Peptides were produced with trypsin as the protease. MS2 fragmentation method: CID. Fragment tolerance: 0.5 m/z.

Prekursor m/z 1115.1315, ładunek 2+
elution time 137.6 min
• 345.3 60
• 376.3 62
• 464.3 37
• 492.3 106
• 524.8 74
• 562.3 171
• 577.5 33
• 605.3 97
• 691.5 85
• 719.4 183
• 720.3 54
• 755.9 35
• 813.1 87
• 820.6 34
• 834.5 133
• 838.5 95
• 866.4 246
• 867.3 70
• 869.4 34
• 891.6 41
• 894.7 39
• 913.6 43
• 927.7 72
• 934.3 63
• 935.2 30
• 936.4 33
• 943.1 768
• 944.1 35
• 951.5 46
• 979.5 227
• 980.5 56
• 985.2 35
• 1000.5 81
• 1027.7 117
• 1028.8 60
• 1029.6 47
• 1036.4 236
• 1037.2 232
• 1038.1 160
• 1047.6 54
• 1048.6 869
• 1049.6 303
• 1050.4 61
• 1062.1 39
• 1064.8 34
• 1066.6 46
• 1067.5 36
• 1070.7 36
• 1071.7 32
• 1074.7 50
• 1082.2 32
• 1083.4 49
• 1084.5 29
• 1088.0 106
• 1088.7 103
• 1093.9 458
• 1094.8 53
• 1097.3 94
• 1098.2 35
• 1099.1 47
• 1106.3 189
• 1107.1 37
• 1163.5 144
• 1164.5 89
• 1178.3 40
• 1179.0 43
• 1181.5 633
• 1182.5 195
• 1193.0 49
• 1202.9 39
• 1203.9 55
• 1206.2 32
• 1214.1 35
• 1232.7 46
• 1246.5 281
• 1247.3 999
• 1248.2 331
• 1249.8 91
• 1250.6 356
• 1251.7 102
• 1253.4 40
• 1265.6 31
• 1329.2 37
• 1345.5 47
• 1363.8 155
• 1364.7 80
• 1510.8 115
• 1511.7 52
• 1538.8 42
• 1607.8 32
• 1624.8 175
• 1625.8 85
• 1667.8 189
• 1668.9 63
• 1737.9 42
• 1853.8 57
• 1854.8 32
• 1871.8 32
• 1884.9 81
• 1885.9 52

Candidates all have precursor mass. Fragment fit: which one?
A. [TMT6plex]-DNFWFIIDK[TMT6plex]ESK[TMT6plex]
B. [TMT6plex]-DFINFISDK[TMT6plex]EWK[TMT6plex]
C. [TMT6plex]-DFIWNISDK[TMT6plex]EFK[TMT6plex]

B, [TMT6plex]-DFINFISDK[TMT6plex]EWK[TMT6plex].

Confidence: 99%
Identified fragments: 1048.6 = y4+, 943.1 = y11++, 1181.5 = b8+, 1250.6 = y6+, 1049.6 = y4+ M+1, 866.4 = b5+, 979.5 = b6+, 1182.5 = b8+ M+1, 1106.3 = prec-H2O++, 1667.8 = b10+, 719.4 = b4+, 1624.8 = y9+, 562.3 = y2+, 1363.8 = y7+, 1163.5 = b8-H2O+ or y5+, 834.5 = b10++, 1510.8 = y8+, 492.3 = b2+, 1251.7 = y6+ M+1, 605.3 = b3+, 838.5 = a5+, 813.1 = y9++, 1625.8 = y9+ M+1, 691.5 = y3+ or a4+, 1884.9 = y11+, 1364.7 = y7+ M+1, 867.3 = b5+ M+1, 1668.9 = b10+ M+1, 376.3 = y1+, 1853.8 = b11+, 980.5 = b6+ M+1, 720.3 = b4+ M+1, 1511.7 = y8+ M+1, 1885.9 = y11+ M+1, 951.5 = a6+, 1066.6 = b7+, 1232.7 = y6-H2O+, 1538.8 = b9+, 1737.9 = y10+, 464.3 = a2+, 1067.5 = b7+ M+1, 755.9 = y8++, 1607.8 = y9-NH3+, 1854.8 = b11+ M+1